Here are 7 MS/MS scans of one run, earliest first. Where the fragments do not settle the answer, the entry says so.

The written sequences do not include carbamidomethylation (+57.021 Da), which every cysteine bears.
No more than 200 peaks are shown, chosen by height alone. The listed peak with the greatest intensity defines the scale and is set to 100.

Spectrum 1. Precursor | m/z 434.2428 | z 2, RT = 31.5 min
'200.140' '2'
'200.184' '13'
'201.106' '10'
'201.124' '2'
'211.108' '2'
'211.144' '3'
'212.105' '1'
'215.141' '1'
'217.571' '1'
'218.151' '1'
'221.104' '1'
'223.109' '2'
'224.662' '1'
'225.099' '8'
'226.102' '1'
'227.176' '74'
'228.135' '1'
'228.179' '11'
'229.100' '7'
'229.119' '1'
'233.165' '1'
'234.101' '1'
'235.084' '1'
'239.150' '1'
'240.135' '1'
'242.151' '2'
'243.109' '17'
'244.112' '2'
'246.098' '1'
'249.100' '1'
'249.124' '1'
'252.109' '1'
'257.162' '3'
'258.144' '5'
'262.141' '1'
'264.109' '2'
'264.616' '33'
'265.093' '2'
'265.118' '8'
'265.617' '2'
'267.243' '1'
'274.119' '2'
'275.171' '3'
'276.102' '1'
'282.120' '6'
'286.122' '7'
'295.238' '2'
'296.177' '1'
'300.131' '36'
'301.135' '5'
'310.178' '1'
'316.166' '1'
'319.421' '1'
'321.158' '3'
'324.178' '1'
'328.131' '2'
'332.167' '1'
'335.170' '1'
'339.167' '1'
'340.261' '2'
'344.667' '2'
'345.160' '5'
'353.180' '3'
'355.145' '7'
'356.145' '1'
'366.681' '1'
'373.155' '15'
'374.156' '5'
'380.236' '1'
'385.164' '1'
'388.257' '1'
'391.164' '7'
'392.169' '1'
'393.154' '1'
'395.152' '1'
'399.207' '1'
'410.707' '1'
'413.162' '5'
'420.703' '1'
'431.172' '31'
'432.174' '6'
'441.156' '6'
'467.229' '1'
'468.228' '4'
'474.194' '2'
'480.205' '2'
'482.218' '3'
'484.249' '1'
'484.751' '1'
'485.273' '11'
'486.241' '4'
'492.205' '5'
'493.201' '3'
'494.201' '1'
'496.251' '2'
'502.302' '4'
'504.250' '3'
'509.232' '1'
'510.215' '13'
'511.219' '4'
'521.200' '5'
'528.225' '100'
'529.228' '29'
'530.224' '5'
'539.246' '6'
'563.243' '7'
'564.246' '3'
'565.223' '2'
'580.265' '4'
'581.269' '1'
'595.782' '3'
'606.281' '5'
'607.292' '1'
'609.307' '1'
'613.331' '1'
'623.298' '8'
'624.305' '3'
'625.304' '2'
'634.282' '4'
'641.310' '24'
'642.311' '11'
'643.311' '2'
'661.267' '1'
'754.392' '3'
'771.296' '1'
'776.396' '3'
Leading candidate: LLLPMGSH, very high
Intensity explained: 69%
Assignments: 201.106: internal PM-CO; 211.144: internal LP; 225.099: y2-H2O; 226.102: y2-H2O iso1; 227.176: b2; 228.179: b2 iso1; 229.100: internal PM; 243.109: y2; 244.112: y2 iso1; 264.616: y5++; 265.118: y5++ iso1; 265.617: y5++ iso2; 276.102: internal MGS; 282.120: y3-H2O; 286.122: internal PMG; 300.131: y3; 301.135: y3 iso1; 321.158: y6++; 340.261: b3; 373.155: internal PMGS; 374.156: internal PMGS iso1; 399.207: internal LPMG; 413.162: y4-H2O; 431.172: y4; 432.174: y4 iso1; 510.215: y5-H2O; 511.219: y5-H2O iso1; 528.225: y5; 529.228: y5 iso1; 623.298: y6-H2O; 624.305: y6-H2O iso1; 625.304: y6-H2O iso2; 641.310: y6; 642.311: y6 iso1; 643.311: y6 iso2; 754.392: y7

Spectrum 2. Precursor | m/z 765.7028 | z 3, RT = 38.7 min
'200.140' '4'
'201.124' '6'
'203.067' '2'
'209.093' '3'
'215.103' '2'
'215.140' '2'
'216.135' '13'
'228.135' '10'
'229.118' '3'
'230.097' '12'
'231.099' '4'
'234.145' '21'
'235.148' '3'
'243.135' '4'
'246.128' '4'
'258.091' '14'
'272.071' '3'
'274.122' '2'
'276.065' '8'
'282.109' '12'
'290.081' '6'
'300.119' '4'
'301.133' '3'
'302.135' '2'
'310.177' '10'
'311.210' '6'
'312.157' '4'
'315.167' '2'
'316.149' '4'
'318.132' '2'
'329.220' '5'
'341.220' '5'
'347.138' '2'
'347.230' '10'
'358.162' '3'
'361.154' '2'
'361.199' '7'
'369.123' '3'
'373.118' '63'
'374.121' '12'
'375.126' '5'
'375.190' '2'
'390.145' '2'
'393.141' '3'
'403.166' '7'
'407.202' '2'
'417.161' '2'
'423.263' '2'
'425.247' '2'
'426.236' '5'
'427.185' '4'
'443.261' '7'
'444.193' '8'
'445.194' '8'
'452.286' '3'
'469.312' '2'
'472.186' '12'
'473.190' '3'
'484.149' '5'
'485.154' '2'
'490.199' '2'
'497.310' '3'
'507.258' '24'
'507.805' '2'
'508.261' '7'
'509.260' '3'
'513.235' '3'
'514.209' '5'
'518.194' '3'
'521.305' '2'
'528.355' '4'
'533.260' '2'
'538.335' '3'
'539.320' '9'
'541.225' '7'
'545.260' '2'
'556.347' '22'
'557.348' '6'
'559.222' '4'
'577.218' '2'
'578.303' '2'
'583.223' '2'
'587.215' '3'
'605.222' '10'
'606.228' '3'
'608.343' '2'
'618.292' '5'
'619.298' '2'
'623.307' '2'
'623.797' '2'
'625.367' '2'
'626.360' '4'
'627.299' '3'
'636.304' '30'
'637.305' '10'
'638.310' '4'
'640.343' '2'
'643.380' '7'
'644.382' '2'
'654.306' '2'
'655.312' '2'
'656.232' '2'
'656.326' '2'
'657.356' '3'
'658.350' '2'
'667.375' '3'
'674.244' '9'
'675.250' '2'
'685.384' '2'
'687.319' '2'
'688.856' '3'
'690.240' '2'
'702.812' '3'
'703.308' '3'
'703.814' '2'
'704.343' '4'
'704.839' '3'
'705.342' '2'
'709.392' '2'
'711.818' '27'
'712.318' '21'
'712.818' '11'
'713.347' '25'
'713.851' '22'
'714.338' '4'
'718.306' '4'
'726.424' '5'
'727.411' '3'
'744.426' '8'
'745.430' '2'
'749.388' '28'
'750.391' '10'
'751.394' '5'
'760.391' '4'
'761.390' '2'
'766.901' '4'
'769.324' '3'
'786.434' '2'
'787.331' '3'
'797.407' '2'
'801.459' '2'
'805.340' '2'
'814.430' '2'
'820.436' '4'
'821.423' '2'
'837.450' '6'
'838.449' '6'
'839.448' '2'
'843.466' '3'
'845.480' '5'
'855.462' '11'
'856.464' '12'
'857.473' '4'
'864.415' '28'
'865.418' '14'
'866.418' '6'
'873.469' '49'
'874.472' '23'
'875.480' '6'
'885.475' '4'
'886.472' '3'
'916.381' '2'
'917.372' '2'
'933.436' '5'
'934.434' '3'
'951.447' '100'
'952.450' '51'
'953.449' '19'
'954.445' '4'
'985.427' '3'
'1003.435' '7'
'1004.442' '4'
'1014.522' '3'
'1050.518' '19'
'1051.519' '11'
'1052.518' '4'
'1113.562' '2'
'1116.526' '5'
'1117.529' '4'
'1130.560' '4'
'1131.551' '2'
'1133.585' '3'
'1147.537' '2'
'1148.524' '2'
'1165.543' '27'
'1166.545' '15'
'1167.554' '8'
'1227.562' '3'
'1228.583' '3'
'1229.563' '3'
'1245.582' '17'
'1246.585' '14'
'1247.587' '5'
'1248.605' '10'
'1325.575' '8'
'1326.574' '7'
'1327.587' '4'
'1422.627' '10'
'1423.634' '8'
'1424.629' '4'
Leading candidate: SKLNLSTEPCDVSDIECISK, very high
Intensity explained: 76%
Assignments: 200.140: internal LN-CO; 201.124: internal LS; 203.067: internal SD; 215.103: internal DV; 215.140: internal IE-CO; 216.135: b2; 228.135: internal LN; 229.118: internal DI; 230.097: internal PC-CO; 231.099: internal TE; 234.145: y2; 235.148: y2 iso1; 243.135: internal IE; 246.128: internal CI-CO; 258.091: internal PC; 272.071: internal EC-H2O; 274.122: internal CI; 276.065: internal CD; 290.081: internal EC; 300.119: internal STE-H2O; 302.135: internal DVS; 311.210: b3-H2O; 315.167: internal NLS; 316.149: internal SDI; 318.132: internal STE; 329.220: b3; 341.220: internal LNL; 347.230: y3; 358.162: internal DIE; 361.154: internal CIS; 373.118: internal PCD; 374.121: internal PCD iso1; 375.126: internal PCD iso2; 403.166: internal IEC; 417.161: internal DVSD; 425.247: b4-H2O; 426.236: b4-NH3; 443.261: b4; 445.194: internal SDIE; 469.312: internal KLNL; 472.186: internal PCDV; 473.190: internal PCDV iso1; 490.199: internal ECIS; 507.258: y4; 508.261: y4 iso1; 509.260: y4 iso2; 518.194: internal DIEC; 528.355: a5; 538.335: b5-H2O; 539.320: b5-NH3; 556.347: b5; 557.348: b5 iso1; 559.222: internal PCDVS; 618.292: y5-H2O; 619.298: y5-H2O iso1; 625.367: b6-H2O; 636.304: y5; 637.305: y5 iso1; 638.310: y5 iso2; 643.380: b6; 644.382: b6 iso1; 674.244: internal PCDVSD; 675.250: internal PCDVSD iso1; 702.812: y12-H2O++; 703.308: y12-NH3++; 703.814: y12-NH3++ iso1; 711.818: y12++; 712.318: y12++ iso1; 712.818: y12++ iso2; 744.426: b7; 745.430: b7 iso1; 749.388: y6; 750.391: y6 iso1; 751.394: y6 iso2; 845.480: a8; 855.462: b8-H2O; 856.464: b8-H2O iso1; 857.473: b8-H2O iso2; 864.415: y7; 865.418: y7 iso1; 866.418: y7 iso2; 873.469: b8; 874.472: b8 iso1; 875.480: b8 iso2; 933.436: y8-H2O; 934.434: y8-H2O iso1; 951.447: y8; 952.450: y8 iso1; 953.449: y8 iso2; 954.445: y8 iso3; 1050.518: y9; 1051.519: y9 iso1; 1052.518: y9 iso2; 1130.560: b10; 1147.537: y10-H2O; 1148.524: y10-NH3; 1165.543: y10; 1166.545: y10 iso1; 1167.554: y10 iso2; 1227.562: b11-H2O; 1245.582: b11; 1246.585: b11 iso1; 1247.587: b11 iso2; 1325.575: y11; 1326.574: y11 iso1; 1327.587: y11 iso2; 1422.627: y12; 1423.634: y12 iso1; 1424.629: y12 iso2

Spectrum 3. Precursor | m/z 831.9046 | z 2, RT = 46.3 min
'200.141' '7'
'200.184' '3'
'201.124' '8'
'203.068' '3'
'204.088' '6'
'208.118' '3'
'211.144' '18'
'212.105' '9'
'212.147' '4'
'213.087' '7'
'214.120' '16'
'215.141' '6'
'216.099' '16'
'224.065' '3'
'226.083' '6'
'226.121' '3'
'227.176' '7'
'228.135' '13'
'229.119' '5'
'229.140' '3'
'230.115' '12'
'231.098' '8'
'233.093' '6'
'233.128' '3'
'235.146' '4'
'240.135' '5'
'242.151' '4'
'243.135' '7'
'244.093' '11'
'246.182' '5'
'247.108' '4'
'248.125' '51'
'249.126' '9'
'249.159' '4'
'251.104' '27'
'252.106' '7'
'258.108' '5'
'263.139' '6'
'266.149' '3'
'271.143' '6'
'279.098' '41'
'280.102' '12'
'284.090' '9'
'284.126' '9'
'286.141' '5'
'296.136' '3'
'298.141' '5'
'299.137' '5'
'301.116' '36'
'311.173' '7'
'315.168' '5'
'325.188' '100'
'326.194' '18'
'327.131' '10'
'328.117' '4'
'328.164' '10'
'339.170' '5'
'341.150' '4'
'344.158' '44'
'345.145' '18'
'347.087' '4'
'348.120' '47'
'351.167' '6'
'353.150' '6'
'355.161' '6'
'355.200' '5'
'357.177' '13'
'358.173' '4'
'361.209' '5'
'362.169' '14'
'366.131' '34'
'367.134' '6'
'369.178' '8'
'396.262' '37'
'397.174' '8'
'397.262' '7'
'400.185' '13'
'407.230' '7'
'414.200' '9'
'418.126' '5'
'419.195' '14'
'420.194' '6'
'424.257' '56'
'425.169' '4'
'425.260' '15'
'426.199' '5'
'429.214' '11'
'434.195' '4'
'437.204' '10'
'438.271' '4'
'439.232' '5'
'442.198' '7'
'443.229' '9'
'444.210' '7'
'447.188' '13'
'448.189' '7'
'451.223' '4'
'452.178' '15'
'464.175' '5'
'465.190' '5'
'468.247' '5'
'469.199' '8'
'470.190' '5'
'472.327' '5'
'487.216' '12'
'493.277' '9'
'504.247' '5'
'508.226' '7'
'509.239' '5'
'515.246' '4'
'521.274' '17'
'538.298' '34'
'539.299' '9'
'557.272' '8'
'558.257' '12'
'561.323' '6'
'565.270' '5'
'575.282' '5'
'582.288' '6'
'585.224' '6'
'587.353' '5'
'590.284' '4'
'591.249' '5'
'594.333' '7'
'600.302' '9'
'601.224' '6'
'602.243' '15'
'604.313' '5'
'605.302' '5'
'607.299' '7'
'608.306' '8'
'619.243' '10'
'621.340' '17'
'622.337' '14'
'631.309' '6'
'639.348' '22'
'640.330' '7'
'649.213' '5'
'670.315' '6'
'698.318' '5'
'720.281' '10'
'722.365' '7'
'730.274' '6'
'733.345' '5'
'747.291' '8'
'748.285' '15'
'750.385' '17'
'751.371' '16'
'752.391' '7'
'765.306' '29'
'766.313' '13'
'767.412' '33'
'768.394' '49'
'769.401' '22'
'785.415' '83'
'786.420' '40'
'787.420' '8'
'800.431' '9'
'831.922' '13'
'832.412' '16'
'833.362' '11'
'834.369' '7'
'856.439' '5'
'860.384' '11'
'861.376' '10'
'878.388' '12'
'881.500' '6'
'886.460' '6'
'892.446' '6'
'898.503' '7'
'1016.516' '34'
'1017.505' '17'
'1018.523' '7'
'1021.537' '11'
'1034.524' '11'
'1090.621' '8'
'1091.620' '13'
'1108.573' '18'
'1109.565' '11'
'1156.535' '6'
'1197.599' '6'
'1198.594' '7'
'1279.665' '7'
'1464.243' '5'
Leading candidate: YDSVGNEIPLNVNTQ, very high
Intensity explained: 52%
Assignments: 230.115: y2-H2O; 231.098: y2-NH3; 248.125: y2; 249.126: y2 iso1; 251.104: a2; 252.106: a2 iso1; 271.143: internal VGN; 279.098: b2; 280.102: b2 iso1; 301.116: internal GNE; 315.168: internal VNT; 325.188: internal PLN; 326.194: internal PLN iso1; 328.164: internal NVN; 344.158: y3-H2O; 345.145: y3-NH3; 348.120: b3-H2O; 357.177: internal NEI; 358.173: internal SVGN; 362.169: y3; 366.131: b3; 367.134: b3 iso1; 400.185: internal VGNE; 414.200: internal GNEI; 424.257: internal PLNV; 425.260: internal PLNV iso1; 438.271: internal IPLN; 443.229: y4-H2O; 444.210: y4-NH3; 447.188: b4-H2O; 448.189: b4-H2O iso1; 538.298: internal PLNVN; 539.299: internal PLNVN iso1; 557.272: y5-H2O; 558.257: y5-NH3; 575.282: y5; 619.243: b6-NH3; 639.348: internal PLNVNT; 747.291: b7-H2O; 748.285: b7-NH3; 765.306: b7; 766.313: b7 iso1; 767.412: y7-H2O; 768.394: y7-NH3; 769.401: y7-NH3 iso1; 785.415: y7; 786.420: y7 iso1; 787.420: y7 iso2; 860.384: b8-H2O; 861.376: b8-NH3; 878.388: b8; 898.503: y8; 1198.594: y11; 1279.665: y12-H2O

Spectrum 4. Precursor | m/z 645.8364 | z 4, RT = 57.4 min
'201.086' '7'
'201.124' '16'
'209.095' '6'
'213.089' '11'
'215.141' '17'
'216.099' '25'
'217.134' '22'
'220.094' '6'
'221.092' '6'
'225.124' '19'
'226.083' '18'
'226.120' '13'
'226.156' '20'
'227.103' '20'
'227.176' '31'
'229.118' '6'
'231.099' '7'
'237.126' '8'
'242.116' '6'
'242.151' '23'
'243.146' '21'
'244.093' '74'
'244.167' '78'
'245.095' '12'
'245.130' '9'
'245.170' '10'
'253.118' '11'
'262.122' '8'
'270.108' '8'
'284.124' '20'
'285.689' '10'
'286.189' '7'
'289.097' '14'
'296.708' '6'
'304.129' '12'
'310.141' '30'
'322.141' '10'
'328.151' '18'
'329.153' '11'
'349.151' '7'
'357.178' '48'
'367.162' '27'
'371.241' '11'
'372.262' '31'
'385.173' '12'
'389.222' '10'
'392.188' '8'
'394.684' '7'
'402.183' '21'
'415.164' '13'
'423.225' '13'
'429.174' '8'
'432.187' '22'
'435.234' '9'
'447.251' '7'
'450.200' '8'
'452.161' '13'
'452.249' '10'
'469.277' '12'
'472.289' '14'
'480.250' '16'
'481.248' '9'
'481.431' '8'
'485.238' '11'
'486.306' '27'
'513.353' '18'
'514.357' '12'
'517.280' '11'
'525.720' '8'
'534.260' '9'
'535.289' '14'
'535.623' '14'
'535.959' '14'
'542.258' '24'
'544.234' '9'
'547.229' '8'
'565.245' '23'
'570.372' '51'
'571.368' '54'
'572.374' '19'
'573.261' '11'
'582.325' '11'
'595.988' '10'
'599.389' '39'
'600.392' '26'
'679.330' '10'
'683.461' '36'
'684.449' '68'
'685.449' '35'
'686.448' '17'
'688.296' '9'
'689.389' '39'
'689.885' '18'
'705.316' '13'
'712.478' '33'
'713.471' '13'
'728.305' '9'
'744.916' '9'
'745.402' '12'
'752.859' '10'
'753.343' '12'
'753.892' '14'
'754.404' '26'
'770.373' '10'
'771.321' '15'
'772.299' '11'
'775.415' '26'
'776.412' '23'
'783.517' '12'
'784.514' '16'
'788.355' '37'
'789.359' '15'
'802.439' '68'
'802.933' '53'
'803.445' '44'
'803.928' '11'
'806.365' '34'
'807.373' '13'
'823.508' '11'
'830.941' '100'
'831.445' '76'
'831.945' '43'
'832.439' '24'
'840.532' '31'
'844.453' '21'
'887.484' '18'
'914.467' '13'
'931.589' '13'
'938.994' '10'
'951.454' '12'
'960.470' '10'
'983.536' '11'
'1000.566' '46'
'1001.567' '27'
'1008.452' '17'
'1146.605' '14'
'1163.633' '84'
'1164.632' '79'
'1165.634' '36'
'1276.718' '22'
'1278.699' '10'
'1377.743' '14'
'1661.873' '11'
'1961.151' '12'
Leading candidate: NEIQGYTIGPETIYCQLINKPK selected as M+1, very high
Intensity explained: 60%
Assignments: 209.095: internal PE-H2O; 213.089: internal ET-H2O; 215.141: internal TI; 216.099: a2; 221.092: internal GY; 226.083: b2-H2O; 226.156: y2-H2O; 227.103: internal PE; 227.176: internal LI; 231.099: internal ET; 242.151: internal IQ; 243.146: internal NK; 244.093: b2; 244.167: y2; 245.095: b2 iso1; 245.170: y2 iso1; 284.124: internal GPE; 289.097: internal CQ; 304.129: internal GYT-H2O; 310.141: internal PET-H2O; 322.141: internal GYT; 328.151: internal PET; 349.151: internal QGY; 357.178: b3; 372.262: y3; 385.173: internal GPET; 402.183: internal CQL; 450.200: internal QGYT; 452.161: internal YCQ; 469.277: y4-NH3; 485.238: b4; 486.306: y4; 535.289: y13+++; 535.623: y13+++ iso1; 535.959: y13+++ iso2; 542.258: b5; 565.245: internal IYCQ; 582.325: y9++; 599.389: y5; 600.392: y5 iso1; 688.296: b6-NH3; 689.389: y11++; 689.885: y11++ iso1; 705.316: b6; 712.478: y6; 745.402: y12-NH3++; 753.892: y12++; 788.355: b7-H2O; 789.359: b7-H2O iso1; 802.439: y13++; 806.365: b7; 807.373: b7 iso1; 823.508: y7-NH3; 830.941: y14++; 831.445: y14++ iso1; 831.945: y14++ iso2; 832.439: y14++ iso3; 840.532: y7; 887.484: y15++; 983.536: y8-NH3; 1000.566: y8; 1001.567: y8 iso1; 1146.605: y9-NH3; 1163.633: y9; 1164.632: y9 iso1; 1165.634: y9 iso2; 1276.718: y10; 1377.743: y11

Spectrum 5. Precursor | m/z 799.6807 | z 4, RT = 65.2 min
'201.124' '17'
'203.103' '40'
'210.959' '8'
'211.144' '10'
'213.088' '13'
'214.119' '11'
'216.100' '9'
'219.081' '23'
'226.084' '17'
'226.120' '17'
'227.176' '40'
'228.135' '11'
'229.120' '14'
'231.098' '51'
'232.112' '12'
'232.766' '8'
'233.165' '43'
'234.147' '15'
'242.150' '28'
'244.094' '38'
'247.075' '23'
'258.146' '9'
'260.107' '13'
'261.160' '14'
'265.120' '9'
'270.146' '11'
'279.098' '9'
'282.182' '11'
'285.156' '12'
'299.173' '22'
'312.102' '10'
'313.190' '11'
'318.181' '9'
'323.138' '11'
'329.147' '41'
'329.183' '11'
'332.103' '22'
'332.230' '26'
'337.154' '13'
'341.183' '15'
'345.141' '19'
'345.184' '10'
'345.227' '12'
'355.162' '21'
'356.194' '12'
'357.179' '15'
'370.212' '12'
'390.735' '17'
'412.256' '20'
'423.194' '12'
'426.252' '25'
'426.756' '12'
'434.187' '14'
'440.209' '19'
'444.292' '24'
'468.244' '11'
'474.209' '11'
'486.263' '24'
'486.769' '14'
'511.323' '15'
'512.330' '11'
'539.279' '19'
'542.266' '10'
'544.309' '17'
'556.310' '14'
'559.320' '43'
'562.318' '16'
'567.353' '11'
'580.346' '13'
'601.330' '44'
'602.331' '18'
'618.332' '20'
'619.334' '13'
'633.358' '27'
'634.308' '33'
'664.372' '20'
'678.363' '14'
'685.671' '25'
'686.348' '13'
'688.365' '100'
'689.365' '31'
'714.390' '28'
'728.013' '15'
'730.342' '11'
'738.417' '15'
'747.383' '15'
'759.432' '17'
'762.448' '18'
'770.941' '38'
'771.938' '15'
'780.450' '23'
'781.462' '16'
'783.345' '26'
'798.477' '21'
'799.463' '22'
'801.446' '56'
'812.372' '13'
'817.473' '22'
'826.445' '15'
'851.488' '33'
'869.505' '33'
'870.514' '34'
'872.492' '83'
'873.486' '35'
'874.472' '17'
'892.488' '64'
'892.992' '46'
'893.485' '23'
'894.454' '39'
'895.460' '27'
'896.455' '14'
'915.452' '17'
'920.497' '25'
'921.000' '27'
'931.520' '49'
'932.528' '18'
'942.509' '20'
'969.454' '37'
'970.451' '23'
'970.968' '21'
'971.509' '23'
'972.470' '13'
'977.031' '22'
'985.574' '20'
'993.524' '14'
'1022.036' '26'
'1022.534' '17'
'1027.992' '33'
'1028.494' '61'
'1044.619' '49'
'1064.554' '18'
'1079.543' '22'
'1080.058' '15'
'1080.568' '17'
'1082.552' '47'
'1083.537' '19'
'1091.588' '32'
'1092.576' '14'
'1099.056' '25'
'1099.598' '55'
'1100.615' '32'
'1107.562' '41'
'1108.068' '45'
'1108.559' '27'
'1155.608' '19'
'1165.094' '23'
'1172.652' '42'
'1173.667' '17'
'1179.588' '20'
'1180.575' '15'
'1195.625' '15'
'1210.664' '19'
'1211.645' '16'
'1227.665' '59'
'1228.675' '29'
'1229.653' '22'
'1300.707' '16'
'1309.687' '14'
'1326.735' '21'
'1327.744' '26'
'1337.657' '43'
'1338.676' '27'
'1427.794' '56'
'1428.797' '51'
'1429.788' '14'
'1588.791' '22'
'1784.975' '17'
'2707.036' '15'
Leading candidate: LLGQVSVTAIGNCVNELTVQNLAISGPN[Deamidated]GKK, very high
Intensity explained: 37%
Assignments: 227.176: b2; 242.150: internal AIG; 258.146: internal ISG; 285.156: internal GQV; 299.173: internal LGQ; 329.183: internal TVQ; 332.103: internal GNC; 332.230: y3; 356.194: internal QNL; 357.179: internal NEL; 412.256: b4; 511.323: b5; 512.330: b5 iso1; 544.309: y5; 580.346: b6-H2O; 601.330: y6; 602.331: y6 iso1; 688.365: y7; 689.365: y7 iso1; 714.390: y14++; 770.941: y15++; 780.450: b8-H2O; 801.446: y8; 826.445: y16-H2O++; 851.488: b9-H2O; 869.505: b9; 870.514: b9 iso1; 872.492: y9; 892.488: y17++; 892.992: y17++ iso1; 971.509: y28+++; 985.574: y10; 1022.036: y19++; 1022.534: y19++ iso1; 1099.056: y21-NH3++; 1099.598: y11; 1107.562: y21++; 1108.068: y21++ iso1; 1155.608: y22-NH3++; 1210.664: y12-NH3; 1227.665: y12; 1228.675: y12 iso1; 1309.687: y13-NH3; 1326.735: y13; 1327.744: y13 iso1; 1427.794: y14; 1428.797: y14 iso1

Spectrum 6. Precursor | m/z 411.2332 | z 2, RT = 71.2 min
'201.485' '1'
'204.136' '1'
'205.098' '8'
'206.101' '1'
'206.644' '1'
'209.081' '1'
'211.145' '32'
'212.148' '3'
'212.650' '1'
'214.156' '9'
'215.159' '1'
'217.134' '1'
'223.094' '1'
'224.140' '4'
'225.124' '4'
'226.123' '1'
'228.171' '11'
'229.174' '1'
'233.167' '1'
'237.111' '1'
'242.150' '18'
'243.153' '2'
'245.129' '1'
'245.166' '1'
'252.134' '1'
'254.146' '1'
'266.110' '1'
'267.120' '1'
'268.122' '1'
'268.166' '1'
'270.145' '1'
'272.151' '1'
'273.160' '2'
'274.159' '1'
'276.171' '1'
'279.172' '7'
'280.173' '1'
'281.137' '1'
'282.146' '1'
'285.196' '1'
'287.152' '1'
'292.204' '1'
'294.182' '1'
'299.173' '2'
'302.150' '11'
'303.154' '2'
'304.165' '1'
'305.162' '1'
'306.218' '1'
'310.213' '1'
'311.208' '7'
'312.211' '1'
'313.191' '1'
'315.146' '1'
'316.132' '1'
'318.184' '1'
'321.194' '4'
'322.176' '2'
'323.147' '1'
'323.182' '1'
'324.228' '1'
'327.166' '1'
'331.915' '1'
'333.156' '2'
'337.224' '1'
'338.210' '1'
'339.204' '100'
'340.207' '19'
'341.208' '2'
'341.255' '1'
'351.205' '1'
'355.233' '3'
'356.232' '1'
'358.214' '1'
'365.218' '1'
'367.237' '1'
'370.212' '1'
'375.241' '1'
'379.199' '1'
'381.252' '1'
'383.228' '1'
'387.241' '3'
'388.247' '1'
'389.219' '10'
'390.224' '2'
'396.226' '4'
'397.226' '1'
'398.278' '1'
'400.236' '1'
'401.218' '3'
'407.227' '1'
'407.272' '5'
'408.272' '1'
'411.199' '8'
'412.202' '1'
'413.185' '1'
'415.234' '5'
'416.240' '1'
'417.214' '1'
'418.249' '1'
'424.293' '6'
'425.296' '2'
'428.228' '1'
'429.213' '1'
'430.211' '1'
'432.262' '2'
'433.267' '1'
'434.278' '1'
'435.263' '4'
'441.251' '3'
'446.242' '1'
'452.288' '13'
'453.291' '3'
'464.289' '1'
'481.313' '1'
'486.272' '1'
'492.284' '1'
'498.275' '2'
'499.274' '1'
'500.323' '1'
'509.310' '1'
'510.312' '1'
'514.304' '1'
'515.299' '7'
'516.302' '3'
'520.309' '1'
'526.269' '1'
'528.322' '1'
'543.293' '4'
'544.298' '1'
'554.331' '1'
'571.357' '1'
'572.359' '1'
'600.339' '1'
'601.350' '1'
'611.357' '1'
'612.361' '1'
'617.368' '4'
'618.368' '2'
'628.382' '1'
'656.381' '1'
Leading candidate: not identified

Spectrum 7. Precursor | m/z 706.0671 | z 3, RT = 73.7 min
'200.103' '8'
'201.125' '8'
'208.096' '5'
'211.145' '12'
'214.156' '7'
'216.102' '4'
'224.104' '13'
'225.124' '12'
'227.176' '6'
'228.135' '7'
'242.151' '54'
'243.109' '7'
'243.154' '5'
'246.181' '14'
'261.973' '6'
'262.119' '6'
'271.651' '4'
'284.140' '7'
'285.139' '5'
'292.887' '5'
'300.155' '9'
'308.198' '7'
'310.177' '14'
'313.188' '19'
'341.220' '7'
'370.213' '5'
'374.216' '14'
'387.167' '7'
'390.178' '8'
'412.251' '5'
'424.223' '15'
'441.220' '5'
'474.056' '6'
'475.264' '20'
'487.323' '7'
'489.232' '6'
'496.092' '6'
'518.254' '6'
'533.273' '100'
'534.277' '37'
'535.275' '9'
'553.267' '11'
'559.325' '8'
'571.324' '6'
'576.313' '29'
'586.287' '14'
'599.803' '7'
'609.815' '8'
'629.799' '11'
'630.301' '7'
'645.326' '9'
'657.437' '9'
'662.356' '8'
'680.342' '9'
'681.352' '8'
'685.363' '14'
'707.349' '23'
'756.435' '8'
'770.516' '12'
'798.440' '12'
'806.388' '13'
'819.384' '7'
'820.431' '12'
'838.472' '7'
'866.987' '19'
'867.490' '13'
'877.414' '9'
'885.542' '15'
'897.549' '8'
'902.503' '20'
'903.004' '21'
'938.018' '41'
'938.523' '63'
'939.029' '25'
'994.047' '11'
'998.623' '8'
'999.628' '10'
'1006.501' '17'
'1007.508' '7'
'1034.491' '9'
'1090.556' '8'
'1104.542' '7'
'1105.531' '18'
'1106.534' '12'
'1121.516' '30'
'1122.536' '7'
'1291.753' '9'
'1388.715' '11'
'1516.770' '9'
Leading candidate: unassigned

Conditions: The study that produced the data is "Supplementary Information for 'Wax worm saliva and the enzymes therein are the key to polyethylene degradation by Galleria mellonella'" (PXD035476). The sample originates from Galleria mellonella. Peptides were generated by digestion with trypsin. Measurements were performed with Q Exactive HF as the instrument.